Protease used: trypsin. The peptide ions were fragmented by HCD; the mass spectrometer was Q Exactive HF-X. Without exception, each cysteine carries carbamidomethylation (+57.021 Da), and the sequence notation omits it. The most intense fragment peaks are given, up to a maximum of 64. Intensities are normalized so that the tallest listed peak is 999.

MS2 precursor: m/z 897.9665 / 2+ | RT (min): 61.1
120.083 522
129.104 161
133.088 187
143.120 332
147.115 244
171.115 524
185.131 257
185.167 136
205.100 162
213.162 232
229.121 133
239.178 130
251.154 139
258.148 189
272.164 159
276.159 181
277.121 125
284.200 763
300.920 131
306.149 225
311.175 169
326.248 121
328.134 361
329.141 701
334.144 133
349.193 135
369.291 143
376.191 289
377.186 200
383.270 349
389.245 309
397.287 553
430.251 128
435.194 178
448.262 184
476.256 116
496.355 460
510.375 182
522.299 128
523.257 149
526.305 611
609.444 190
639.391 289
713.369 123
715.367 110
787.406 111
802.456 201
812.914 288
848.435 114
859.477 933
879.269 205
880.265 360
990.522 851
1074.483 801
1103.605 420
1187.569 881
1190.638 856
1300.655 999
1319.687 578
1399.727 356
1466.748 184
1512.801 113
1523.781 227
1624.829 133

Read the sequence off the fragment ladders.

Precursor neutral mass is 1793.918 Da (m/z 897.9665, charge state 2+).

y-ion ladder, read starting at the C-terminus, from H2O plus a proton (19.018):
y1 147.115: +128.097 = K
y2 276.159: +129.044 = E
y3 389.245: +113.086 = L/I
y4 526.305: +137.060 = H
y5 639.391: +113.086 = L/I
y6 802.456: +163.065 = Y
y7 859.477: +57.021 = G
y8 990.522: +131.045 = M
y9 1103.605: +113.083 = L/I
y10 1190.638: +87.033 = S
y11 1319.687: +129.049 = E
y12 1466.748: +147.061 = F
y13 1523.781: +57.033 = G
y14 1624.829: +101.048 = T
From the last y ion up to MH+: 170.10 = a gap that may be A + V, or G + L/I (this step gives no order)

Beginning at a proton (1.007), read the b ions from the N-terminus:
b2 171.115: +170.108 = a gap that may be A + V, or G + L/I (this step gives no order)
b3 272.164: +101.049 = T
b5 476.256: +204.092 = a gap that may be F + G (this step gives no order)

The steps fix <gap 170.108>TGFESLMGYLHLEK, where a mass stands for residues that they leave open. Each L may be isoleucine.

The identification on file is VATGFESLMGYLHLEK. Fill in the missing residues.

Gap 170.108 -> VA (170.106)
Peptide mass: 1793.902 Da (calculated).

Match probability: 90%
Marked peaks:
* 147.115 = y(1)
* 276.159 = y(2)
* 389.245 = y(3)
* 526.305 = y(4)
* 639.391 = y(5)
* 802.456 = y(6)
* 859.477 = y(7)
* 990.522 = y(8)
* 1103.605 = y(9)
* 1190.638 = y(10)
* 1319.687 = y(11)
* 1466.748 = y(12)
* 1523.781 = y(13)
* 1624.829 = y(14)
* 812.914 = y(14)++
* 848.435 = y(15)++
* 171.115 = b(2)
* 272.164 = b(3)
* 476.256 = b(5)
* 129.104 = y(1)-H2O
* 258.148 = y(2)-H2O
* 311.175 = b(4)-H2O
* 787.406 = b(8)-H2O
* 143.120 = a(2)
* 448.262 = a(5)
* 205.100 = int(GF)
* 251.154 = int(LH)
* 277.121 = int(FE)
* 306.149 = int(TGF)
* 334.144 = int(GFE)
* 377.186 = int(ATGF)
* 435.194 = int(TGFE)
* 120.083 = imm. F